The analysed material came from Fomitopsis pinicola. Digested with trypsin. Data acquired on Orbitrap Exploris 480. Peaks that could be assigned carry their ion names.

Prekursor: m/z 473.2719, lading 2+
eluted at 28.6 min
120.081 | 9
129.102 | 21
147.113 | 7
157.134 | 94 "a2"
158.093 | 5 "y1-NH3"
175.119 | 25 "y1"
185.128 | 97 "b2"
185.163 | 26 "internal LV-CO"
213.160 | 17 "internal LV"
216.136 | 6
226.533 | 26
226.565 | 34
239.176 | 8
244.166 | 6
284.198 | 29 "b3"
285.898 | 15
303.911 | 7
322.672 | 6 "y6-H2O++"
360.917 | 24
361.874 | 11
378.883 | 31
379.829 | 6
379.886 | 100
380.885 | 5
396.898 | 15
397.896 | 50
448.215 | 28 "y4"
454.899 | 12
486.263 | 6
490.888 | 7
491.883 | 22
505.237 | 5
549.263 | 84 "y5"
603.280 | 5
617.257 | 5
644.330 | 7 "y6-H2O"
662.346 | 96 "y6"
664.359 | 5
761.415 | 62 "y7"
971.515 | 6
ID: ALVLTGSER - very high
Formula: C40H72N12O14; Precursor error: +0.2 ppm; Cleavages seen: 5 of 8; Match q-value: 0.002; Order not shown by the fragments: A1-L2, G6-E8